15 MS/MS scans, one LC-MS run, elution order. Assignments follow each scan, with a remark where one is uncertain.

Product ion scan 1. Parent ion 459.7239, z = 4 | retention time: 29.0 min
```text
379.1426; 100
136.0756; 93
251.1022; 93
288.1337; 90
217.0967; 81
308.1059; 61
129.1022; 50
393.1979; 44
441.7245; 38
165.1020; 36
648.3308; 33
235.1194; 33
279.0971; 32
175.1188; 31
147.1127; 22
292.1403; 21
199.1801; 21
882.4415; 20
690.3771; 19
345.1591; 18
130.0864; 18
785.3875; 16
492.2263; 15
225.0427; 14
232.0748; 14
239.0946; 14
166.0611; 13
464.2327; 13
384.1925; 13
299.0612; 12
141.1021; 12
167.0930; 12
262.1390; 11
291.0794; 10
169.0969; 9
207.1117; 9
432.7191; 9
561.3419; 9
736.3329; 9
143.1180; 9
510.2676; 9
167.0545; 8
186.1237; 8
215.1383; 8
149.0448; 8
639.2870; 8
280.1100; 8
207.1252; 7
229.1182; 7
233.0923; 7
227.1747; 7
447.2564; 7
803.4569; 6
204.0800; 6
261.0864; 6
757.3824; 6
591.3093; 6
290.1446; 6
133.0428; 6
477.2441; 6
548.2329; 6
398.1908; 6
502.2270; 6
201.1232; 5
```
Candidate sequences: {"FC[Carbamidomethyl]ALIDYAPHSNK[Carbamidomethyl]DK": "70%"}
Neutral mass: 1834.866 Da
Identified fragments:
129.10,y1-H2O
130.09,y1-NH3
133.04,immonium C(cam)
136.08,immonium Y
147.11,y1
262.14,y2
280.11,a2
308.11,b2
345.16,int(C[Carbamidomethyl]AL)
379.14,b3
384.19,y6-H2O++
393.20,y6++
432.72,y7-H2O++
441.72,y7++
447.26,y3
464.23,a4
477.24,y8++
492.23,b4
502.23,int(SNK[Carbamidomethyl]D)
510.27,y13+++
648.33,y5
736.33,int(PHSNK[Carbamidomethyl]D)
785.39,y6
882.44,y7

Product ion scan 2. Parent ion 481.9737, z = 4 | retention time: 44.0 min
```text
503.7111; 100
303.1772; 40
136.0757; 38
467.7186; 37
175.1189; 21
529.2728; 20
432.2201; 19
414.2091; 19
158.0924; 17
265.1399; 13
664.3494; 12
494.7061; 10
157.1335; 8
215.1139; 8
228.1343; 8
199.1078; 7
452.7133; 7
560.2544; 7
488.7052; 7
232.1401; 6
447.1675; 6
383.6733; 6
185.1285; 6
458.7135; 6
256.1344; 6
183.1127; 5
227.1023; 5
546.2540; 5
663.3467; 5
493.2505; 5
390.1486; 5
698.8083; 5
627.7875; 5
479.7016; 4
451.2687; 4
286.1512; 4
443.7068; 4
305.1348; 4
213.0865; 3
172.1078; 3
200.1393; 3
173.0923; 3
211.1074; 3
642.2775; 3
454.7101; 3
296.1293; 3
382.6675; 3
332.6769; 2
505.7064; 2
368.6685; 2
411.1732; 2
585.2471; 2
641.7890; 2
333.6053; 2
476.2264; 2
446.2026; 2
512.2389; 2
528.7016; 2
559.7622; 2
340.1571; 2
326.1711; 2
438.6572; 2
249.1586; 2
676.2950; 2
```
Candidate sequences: {"LNIGPSSSPDIYNPEAGR plus a calcium ion in place of two protons (+37.947 Da), site not determined": "40%"}
Neutral mass: 1923.866 Da
Identified fragments:
136.08,immonium Y
158.09,y1-NH3
175.12,y1
199.11,int(PE-CO)
200.14,a2
211.11,b2-NH3
215.11,y2-NH3
227.10,int(PE)
228.13,b2
232.14,y2
256.13,y5-H2O++
265.14,y5++
286.15,y3-NH3
303.18,y3
414.21,y4-H2O
432.22,y4
529.27,y5
585.25,y10++

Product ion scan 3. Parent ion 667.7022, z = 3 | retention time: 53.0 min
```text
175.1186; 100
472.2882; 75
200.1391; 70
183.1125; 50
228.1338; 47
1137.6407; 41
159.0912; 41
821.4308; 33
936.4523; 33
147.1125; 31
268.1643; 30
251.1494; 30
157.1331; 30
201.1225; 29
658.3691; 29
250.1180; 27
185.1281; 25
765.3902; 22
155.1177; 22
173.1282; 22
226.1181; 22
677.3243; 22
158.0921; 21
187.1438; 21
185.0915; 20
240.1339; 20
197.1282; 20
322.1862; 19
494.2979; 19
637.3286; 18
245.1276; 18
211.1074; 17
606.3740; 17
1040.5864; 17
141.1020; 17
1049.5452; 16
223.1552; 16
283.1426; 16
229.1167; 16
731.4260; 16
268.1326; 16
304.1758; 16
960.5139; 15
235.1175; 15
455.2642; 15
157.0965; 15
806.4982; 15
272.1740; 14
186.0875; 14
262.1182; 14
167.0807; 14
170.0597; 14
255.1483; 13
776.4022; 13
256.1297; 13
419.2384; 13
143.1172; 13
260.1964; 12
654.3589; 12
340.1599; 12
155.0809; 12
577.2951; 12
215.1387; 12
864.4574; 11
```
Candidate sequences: {"HLALSDQVPSFTVVFK[Carbamidomethyl]R": "70%"}
Neutral mass: 2000.085 Da
Identified fragments:
158.09,y1-NH3
175.12,y1
223.16,a2
251.15,b2
304.18,b3-H2O
322.19,b3
606.37,y4
637.33,b6
765.39,b7
821.43,b15++
864.46,b8
1040.59,y8
1137.64,y9

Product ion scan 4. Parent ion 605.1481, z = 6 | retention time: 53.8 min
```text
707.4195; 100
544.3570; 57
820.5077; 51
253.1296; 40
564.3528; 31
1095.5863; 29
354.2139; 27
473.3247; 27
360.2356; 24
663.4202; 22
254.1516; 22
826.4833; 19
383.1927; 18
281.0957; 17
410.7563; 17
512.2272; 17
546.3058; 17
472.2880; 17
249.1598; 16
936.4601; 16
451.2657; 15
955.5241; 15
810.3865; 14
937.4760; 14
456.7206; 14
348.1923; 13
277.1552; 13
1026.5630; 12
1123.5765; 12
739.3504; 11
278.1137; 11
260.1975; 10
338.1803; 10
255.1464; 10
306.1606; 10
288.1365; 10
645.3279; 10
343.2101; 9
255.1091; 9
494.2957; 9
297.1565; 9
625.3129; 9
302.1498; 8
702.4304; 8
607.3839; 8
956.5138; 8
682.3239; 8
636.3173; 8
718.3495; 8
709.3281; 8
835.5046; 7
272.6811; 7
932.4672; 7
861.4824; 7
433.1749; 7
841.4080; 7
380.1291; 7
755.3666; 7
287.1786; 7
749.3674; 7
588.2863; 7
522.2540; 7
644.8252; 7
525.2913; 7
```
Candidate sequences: {"LSAEHGSLHK[Methyl]NTM[Oxidation]FVPHYNLNANSIIYALKGR": "25%", "LSAE[Methyl]HGSLHKNTM[Oxidation]FVPHYNLNANSIIYALKGR": "10%"}
The site of the modification is ambiguous.
Neutral mass: 3624.845 Da
Identified fragments under the best match:
249.16,int(IY-CO)
254.15,b3-H2O
272.68,y5++
277.16,int(IY)
278.11,int(YN)
338.18,int(SLH)
343.21,y3-NH3
348.19,int(IYA)
354.21,y6++
360.24,y3
383.19,b4-H2O
410.76,y7++
473.32,y4
512.23,int(PHYN)
544.36,y5
625.31,int(PHYNL)
636.32,b12-H2O++
645.33,b12++
682.32,b7
707.42,y6
739.35,int(PHYNLN)
820.51,y7
932.47,b9
1095.59,y19++

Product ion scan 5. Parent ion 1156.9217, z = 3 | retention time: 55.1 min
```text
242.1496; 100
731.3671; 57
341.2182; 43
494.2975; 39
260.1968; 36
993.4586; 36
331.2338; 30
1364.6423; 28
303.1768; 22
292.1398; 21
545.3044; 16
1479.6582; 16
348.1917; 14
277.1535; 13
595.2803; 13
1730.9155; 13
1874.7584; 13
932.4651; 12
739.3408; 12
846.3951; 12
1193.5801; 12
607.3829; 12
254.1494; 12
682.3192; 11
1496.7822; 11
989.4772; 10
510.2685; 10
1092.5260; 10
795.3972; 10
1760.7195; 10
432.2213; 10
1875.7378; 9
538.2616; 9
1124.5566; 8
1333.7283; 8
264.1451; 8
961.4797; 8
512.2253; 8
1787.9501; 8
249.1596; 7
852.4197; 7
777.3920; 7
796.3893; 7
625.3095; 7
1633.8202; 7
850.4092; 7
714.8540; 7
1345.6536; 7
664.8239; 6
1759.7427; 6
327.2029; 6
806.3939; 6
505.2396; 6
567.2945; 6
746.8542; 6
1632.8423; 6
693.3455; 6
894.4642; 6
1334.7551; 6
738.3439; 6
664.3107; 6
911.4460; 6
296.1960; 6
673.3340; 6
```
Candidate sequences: {"LSAEHGSLHK[Succinyl]NAM[Oxidation]FVPHYNLNANSIIYALK": "35%"}
Neutral mass: 3467.743 Da
Identified fragments:
254.15,b3-H2O
260.20,y2
331.23,y3
348.19,int(IYA)
494.30,y4
505.24,int(YNLN)
510.27,a5
512.23,int(PHYN)
538.26,b5
545.30,y10-NH3++
595.28,b6
607.38,y5
625.31,int(PHYNL)
664.31,b7-H2O
664.82,b12-NH3++
673.33,b12++
682.32,b7
738.34,b13-NH3++
746.85,b13++
777.39,b8-H2O
795.40,b8
932.47,b9
1333.73,y12
1345.65,b12
1496.78,y13
1730.92,y15

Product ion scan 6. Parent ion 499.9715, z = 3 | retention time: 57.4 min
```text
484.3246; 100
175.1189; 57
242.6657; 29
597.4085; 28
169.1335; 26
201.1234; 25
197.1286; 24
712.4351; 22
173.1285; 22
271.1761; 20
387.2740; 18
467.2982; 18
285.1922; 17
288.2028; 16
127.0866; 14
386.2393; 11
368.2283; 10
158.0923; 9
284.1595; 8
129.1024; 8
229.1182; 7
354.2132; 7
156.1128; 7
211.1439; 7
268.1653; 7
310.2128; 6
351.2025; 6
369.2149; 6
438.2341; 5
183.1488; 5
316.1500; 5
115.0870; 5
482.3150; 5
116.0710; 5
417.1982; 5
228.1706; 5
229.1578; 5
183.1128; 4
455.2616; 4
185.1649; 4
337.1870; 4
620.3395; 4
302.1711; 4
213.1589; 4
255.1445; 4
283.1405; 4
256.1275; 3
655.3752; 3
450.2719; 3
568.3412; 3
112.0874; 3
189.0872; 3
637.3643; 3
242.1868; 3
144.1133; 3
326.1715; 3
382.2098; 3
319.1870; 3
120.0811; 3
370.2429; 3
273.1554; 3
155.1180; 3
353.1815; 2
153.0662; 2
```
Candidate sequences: {"IK[Carbamyl]TVTSLDLPVLR": "75%", "[Carbamyl]-IKTVTSLDLPVLR": "10%"}
The site of the modification is ambiguous.
Neutral mass: 1496.893 Da
Identified fragments under the best match:
112.09,immonium R-NH3
158.09,y1-NH3
169.13,int(PV-CO)
173.13,int(TV-CO)
175.12,y1
183.11,int(TV-H2O)
183.15,int(LP-CO)
185.16,int(VL-CO)
189.09,int(TS)
197.13,int(PV)
201.12,int(TV)
211.14,int(LP)
213.16,int(VL)
229.12,int(LD)
242.67,y4++
255.14,int(K[Carbamyl]T-H2O)
268.17,b2-NH3
271.18,y2-NH3
273.16,int(K[Carbamyl]T)
284.16,int(TVT-H2O)
285.19,b2
288.20,y2
302.17,int(TVT)
310.21,int(LPV)
316.15,int(SLD)
326.17,int(DLP)
368.23,b3-H2O
369.21,b3-NH3
370.24,y3-NH3
386.24,b3
387.27,y3
417.20,int(TSLD)
467.30,b4-H2O
484.32,y4
568.34,b5-H2O
597.41,y5
655.38,b6-H2O
712.44,y6

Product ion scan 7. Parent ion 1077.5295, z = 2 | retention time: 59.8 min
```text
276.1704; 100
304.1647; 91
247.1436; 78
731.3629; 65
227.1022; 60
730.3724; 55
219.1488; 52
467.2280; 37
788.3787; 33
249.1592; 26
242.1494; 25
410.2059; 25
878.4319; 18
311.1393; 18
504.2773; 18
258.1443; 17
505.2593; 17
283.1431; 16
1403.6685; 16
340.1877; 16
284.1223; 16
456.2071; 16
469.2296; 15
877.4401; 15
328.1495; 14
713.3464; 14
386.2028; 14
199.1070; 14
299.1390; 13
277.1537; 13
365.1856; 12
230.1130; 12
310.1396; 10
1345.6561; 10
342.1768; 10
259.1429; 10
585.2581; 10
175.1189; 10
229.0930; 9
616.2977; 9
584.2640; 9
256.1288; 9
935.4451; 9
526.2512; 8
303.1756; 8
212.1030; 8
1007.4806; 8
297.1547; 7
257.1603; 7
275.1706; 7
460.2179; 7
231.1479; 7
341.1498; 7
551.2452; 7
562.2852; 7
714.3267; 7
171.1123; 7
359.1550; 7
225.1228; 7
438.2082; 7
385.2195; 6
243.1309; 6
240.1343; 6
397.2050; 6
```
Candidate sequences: {"VFYLGGNPE[Carbamidomethyl]IEFPETQEK": "20%", "[Carbamidomethyl]-VFYLGGNPEIEFPETQEK": "15%"}
The site of the modification is ambiguous.
Neutral mass: 2153.044 Da
Identified fragments under the best match:
219.15,a2
229.09,int(GGN)
247.14,b2
258.14,y2-H2O
310.14,int(PET-H2O)
328.15,int(PET)
342.18,int(LGGN)
359.16,int(ETQ)
386.20,y3-H2O
397.21,int(PE[Carbamidomethyl]I)
410.21,b3
456.21,int(PETQ)
505.26,y4
526.25,int(PE[Carbamidomethyl]IE)
616.30,y5-H2O
713.35,y6-H2O
714.33,y6-NH3
731.36,y6
878.43,y7
1007.48,y8
1403.67,y11

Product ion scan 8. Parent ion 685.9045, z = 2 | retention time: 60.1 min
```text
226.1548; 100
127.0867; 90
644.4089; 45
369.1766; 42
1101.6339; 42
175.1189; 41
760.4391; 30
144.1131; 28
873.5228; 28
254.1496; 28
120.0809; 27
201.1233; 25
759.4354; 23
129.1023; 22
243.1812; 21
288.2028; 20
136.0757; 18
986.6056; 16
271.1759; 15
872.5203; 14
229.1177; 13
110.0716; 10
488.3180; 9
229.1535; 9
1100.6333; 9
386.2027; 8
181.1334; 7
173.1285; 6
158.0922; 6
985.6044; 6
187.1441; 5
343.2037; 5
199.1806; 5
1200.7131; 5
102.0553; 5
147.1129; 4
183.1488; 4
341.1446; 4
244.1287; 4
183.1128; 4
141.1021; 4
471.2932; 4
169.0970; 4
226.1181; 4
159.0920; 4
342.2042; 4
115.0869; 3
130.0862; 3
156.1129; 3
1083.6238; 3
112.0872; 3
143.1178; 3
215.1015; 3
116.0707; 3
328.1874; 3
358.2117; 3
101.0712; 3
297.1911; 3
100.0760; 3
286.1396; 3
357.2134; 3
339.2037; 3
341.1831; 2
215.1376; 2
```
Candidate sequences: {"K[Carbamyl]VDLLDGVSIIR": "65%"}
Neutral mass: 1369.794 Da
Identified fragments:
112.09,immonium R-NH3
144.11,a1
158.09,y1-NH3
175.12,y1
226.12,int(GVS-H2O)
243.18,a2
244.13,int(GVS)
254.15,b2-NH3
271.18,b2
286.14,int(LDG)
288.20,y2
328.19,int(VDL)
342.20,int(DLL)
357.21,int(GVSI)
358.21,a3
369.18,b3-NH3
386.20,b3
471.29,y4-NH3
488.32,y4
644.41,y6
759.44,y7
872.52,y8
985.60,y9
1100.63,y10

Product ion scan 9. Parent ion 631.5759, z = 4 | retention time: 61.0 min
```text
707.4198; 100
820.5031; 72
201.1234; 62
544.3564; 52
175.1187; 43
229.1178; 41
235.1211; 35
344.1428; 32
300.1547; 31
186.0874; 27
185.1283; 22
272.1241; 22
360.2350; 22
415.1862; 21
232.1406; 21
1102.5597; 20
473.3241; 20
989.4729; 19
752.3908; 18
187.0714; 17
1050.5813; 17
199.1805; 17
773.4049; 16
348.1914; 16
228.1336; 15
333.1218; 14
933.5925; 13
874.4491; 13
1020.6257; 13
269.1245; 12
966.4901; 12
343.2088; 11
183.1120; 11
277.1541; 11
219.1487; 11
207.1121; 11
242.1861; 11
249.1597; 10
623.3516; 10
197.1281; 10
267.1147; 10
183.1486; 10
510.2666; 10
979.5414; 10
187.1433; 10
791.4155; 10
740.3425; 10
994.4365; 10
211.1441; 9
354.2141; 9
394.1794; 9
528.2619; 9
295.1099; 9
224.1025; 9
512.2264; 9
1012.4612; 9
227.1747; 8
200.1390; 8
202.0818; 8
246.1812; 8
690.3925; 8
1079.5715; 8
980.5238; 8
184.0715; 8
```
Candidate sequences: {"NAM[Oxidation]FVPHYNLN[Deamidated]ANSIIYALKGR": "25%", "NAM[Oxidation]FVPHYNLN[Deamidated]ANSILYALKGR": "25%", "NAM[Oxidation]FVPHYN[Deamidated]LNANSIIYALKGR": "25%", "NAM[Oxidation]FVPHYNLNAN[Deamidated]SIIYALKGR": "15%"}
Neutral mass: 2522.274 Da
Identified fragments under the best match:
175.12,y1
186.09,b2
232.14,y2
269.12,b3-CH4SO
300.15,int(LN[Deamidated]A)
333.12,b3
343.21,y3-NH3
348.19,int(IYA)
354.21,y6++
360.24,y3
394.18,int(M[Oxidation]FV)
473.32,y4
512.23,int(PHYN)
544.36,y5
690.39,y6-NH3
707.42,y6
820.50,y7
933.59,y8
1020.63,y9

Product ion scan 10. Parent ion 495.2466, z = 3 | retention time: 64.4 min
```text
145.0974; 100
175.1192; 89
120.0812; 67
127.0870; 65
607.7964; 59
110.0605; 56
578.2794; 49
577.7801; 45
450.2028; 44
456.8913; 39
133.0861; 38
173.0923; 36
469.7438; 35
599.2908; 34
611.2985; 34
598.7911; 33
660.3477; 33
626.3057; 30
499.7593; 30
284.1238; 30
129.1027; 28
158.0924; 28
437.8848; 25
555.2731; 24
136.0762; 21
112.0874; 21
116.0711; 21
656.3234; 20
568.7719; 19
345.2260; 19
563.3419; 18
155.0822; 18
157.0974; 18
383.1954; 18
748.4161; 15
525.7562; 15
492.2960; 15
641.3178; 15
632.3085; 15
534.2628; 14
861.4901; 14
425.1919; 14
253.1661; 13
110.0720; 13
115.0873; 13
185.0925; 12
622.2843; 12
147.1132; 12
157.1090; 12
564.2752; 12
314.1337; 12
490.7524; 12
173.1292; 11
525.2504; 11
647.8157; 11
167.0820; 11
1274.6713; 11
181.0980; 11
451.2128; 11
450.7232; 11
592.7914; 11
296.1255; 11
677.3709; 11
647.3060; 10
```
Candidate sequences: {"ATPSEVLANAFGLR and a calcium ion in place of two protons (+37.947 Da), position not fixed by the fragments": "90%"}
Neutral mass: 1482.718 Da
Identified fragments:
112.09,immonium R-NH3
120.08,immonium F
145.10,a2
155.08,b2-H2O
157.10,int(PS-CO)
157.11,y1-H2O
158.09,y1-NH3
167.08,int(PS-H2O)
173.09,b2
175.12,y1
185.09,int(PS)
345.23,y3
437.88,y12+++
492.30,y4
555.27,y10-H2O++
564.28,y10++
598.79,y11-H2O++
599.29,y11-NH3++
607.80,y11++
647.31,y12-H2O++
647.82,y12-NH3++
656.32,y12++
660.35,y6-NH3
677.37,y6
748.42,y7
861.49,y8

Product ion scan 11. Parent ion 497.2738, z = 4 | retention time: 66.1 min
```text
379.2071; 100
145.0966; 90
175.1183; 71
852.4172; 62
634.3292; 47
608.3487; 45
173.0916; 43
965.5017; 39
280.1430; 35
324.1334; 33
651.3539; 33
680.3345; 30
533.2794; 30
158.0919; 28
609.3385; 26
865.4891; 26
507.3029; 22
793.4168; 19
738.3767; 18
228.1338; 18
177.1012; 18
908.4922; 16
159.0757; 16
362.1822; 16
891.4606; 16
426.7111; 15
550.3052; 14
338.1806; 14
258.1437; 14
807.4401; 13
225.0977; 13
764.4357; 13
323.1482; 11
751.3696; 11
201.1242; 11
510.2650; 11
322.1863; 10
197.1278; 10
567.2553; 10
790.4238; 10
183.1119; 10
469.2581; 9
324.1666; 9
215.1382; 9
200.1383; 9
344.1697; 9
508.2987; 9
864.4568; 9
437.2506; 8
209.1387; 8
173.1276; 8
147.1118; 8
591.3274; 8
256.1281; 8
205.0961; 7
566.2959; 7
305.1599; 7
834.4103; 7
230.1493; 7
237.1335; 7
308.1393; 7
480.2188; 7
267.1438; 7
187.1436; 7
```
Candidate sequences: {"TALSHVENLITGVTK[Carbamyl]GFR": "90%"}
Theoretical neutral mass: 1985.0694 Da; Share of listed intensity explained: 74%; Neutral mass: 1985.066 Da
Identified fragments:
145.10,a2
158.09,y1-NH3
159.08,int(TG)
173.09,b2
173.13,int(LS-CO)
175.12,y1
177.10,int(GF-CO)
183.11,int(LS-H2O)
187.14,int(IT-CO)
197.13,int(IT-H2O)
200.14,int(NL-CO)
201.12,int(LS)
205.10,int(GF)
209.14,int(HV-CO)
215.14,int(IT)
225.10,int(SH)
228.13,int(NL)
237.13,int(HV)
258.14,int(TGV)
267.14,y4-NH3++
305.16,y2-NH3
322.19,y2
324.17,int(SHV)
338.18,int(LSH)
362.18,y3-NH3
379.21,y3
426.71,b8++
437.25,int(LSHV)
480.22,int(HVEN)
510.27,b5
533.28,y4-NH3
550.31,y4
591.33,b6-H2O
609.34,b6
634.33,y5-NH3
651.35,y5
738.38,b7
790.42,y7-NH3
807.44,y7
834.41,b8-H2O
852.42,b8
891.46,y8-NH3
908.49,y8
965.50,b9

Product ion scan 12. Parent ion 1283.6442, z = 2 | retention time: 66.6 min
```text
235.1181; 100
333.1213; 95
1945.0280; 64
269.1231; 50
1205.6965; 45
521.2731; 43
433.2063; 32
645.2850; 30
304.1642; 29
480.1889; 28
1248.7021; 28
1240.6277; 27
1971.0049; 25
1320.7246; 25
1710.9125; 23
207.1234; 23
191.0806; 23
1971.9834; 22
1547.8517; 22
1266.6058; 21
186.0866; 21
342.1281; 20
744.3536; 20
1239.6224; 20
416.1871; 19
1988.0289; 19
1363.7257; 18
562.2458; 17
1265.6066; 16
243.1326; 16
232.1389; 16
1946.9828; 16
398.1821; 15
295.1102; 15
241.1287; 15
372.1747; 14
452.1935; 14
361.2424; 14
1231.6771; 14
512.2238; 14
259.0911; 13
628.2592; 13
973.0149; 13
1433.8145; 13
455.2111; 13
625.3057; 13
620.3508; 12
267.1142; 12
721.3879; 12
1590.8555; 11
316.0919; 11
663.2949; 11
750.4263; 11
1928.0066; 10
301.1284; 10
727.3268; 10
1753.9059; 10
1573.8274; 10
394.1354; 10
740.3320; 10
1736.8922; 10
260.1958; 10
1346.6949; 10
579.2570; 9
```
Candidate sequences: {"NAM[Oxidation]FVPHYNLNANSVLYALK[Carboxymethyl]GR": "35%"}
Neutral mass: 2565.274 Da
Identified fragments:
186.09,b2
232.14,y2
269.12,b3-CH4SO
316.09,b3-NH3
333.12,b3
398.18,int(PHY)
452.19,a4
480.19,b4
512.22,int(PHYN)
579.26,b5
625.31,int(PHYNL)
1231.68,y11-H2O
1346.69,y12-NH3
1363.73,y12
1573.83,y14-NH3
1590.86,y14
1736.89,y15-NH3
1753.91,y15
1971.00,y17-NH3
1988.03,y17

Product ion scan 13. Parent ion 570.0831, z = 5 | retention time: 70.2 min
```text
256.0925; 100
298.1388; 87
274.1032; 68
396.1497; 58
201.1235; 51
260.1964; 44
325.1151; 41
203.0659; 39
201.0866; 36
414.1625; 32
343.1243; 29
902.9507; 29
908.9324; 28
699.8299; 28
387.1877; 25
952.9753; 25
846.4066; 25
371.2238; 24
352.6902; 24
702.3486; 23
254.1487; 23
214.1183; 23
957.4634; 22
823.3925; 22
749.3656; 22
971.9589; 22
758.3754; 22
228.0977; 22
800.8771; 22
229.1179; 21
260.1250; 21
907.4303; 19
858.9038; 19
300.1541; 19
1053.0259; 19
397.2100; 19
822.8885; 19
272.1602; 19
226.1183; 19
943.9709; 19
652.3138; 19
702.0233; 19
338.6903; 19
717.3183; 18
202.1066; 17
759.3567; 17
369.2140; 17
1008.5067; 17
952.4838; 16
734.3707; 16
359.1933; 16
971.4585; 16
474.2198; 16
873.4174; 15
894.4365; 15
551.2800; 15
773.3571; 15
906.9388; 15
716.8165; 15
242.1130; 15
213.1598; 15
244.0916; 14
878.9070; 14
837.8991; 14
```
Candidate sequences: {"DSAISATPAEVLGHVFGLSPQEVNELK plus a calcium ion in place of two protons (+37.947 Da), site not determined": "40%"}
Neutral mass: 2845.379 Da
Identified fragments:
203.07,b2
242.11,int(SAT-H2O)
254.15,int(SAI-H2O)
256.09,b3-H2O
260.13,int(SAT)
260.20,y2
272.16,int(SAI)
274.10,b3
298.14,int(PAE)
300.15,int(AEV)
359.19,a4
371.22,y3-H2O
387.19,b4
397.21,int(PAEV)
474.22,b5
699.83,y12++
702.02,y19+++
734.37,y20+++
749.37,y13++
837.90,y15-NH3++
846.41,y15++
894.44,y16-NH3++
902.95,y16++
943.97,y17-NH3++
952.48,y17++

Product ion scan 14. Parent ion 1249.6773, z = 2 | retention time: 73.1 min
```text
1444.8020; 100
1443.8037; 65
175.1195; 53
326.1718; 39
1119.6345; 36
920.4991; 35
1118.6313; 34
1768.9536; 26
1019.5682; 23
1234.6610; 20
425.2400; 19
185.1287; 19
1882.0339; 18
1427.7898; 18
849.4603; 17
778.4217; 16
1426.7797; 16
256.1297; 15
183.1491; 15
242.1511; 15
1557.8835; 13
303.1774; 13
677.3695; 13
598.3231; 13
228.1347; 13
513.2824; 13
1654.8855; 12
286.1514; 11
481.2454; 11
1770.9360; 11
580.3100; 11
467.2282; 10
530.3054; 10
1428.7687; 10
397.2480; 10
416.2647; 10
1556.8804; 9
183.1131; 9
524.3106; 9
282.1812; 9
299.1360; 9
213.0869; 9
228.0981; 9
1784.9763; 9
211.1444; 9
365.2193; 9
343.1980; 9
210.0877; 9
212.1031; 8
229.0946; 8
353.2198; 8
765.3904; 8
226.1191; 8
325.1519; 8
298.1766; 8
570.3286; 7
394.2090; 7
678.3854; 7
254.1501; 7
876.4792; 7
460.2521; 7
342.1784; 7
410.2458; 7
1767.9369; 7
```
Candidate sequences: {"PVAISASSNLNLLGFGINAKNNQR": "50%", "SIHSKMNTLANRFPAVNSLIQR picked at isotope +1": "15%"}
Different peptides fit this precursor.
Neutral mass: 2497.340 Da
Identified fragments under the best match:
175.12,y1
286.15,y2-NH3
303.18,y2
342.18,int(NLN)
343.20,int(AISA)
1427.79,y13-NH3
1444.80,y13
1768.95,b18

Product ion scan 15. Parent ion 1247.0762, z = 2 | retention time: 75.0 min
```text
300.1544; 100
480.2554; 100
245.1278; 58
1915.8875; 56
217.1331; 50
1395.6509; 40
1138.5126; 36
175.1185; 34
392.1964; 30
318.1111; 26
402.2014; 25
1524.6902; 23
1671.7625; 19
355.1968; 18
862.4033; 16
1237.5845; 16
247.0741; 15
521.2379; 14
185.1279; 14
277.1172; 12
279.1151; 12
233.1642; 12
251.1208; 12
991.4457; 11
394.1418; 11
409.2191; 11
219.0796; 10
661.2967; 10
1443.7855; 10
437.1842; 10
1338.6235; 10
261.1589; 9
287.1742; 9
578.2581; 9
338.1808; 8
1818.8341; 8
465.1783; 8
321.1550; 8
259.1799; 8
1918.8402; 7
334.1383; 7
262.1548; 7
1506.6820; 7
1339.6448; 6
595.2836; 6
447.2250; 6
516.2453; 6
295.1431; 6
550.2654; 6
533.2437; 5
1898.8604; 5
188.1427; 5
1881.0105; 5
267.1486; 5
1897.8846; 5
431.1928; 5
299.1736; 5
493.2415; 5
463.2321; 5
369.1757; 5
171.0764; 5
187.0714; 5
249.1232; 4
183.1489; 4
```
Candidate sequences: {"IADMFPFFEGTVFEN[Ammonia-loss]GIDAAYR": "70%"}
Neutral mass: 2492.138 Da
Identified fragments:
175.12,y1
185.13,b2
187.07,int(AD)
217.13,int(FP-CO)
219.08,int(DM-CO)
245.13,int(FP)
247.07,int(DM)
249.12,int(FE-CO)
251.12,int(MF-CO)
267.15,int(FF-CO)
277.12,int(FE)
279.12,int(MF)
295.14,int(FF)
300.15,b3
318.11,int(ADM)
321.16,y2-NH3
334.14,int(FEG)
338.18,y2
392.20,y3-NH3
394.14,int(DMF)
409.22,y3
431.19,b4
463.23,y4-NH3
465.18,int(ADMF)
480.26,y4
521.24,int(PFFE)
550.27,a5
578.26,b5
595.28,y5
862.40,y8
991.45,y9
1138.51,y10
1237.58,y11
1338.62,y12
1395.65,y13
1506.68,y14-H2O
1524.69,y14
1671.76,y15
1818.83,y16
1897.88,y17-H2O
1898.86,b17
1915.89,y17

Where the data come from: Digestion was done with trypsin. The peptide ions were fragmented by HCD.